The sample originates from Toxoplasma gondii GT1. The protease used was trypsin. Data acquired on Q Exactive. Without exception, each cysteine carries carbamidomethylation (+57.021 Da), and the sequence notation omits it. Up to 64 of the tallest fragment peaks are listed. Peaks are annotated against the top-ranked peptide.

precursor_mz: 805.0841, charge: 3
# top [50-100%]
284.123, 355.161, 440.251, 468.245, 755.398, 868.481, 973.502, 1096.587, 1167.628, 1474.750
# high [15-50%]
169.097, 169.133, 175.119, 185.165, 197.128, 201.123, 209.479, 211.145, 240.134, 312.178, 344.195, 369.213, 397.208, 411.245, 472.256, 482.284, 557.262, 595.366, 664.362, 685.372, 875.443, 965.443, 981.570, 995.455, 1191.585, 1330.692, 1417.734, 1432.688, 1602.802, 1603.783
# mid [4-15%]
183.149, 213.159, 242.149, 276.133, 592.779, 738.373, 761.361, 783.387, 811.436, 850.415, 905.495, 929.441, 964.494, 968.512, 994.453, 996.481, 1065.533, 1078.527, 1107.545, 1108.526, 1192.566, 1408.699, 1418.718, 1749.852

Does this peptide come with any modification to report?
Nope.

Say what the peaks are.
- y6, 755.398
- b4, 355.161
- y17++, 973.502
- int. PAD, 284.123
- a5, 440.251
- y13, 1474.750
- y7, 868.481
- y10, 1167.628
- y9, 1096.587
- b5, 468.245
- y8, 981.570
- y1, 175.119
- y4, 482.284
- int. PV, 197.128
- y2, 312.178
- int. PADI, 397.208
- int. PV-CO, 169.133
- y11, 1330.692
- y5, 595.366
- b2, 169.097
- y3, 411.245
- y12, 1417.734
- int. PVFQ, 472.256
- y15++, 875.443
- int. IP, 211.145
- int. PVF, 344.195
- b7, 664.362
- y14, 1602.802
- b14, 1432.688
- b3, 240.134
- int. IP-CO, 183.149
- b11-H2O, 1065.533
- int. FQ, 276.133
- b8, 811.436
- y6-NH3, 738.373
- y17-H2O++, 964.494

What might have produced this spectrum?
APADIPVFQGSYADLLCLAVHR
Confidence: secure

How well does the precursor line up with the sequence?
Compared with the calculated m/z (805.0826), the error amounts to +1.9 ppm.

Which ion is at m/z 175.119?
The peak at m/z 175.119 is y1: the last residue (R), charge 1+.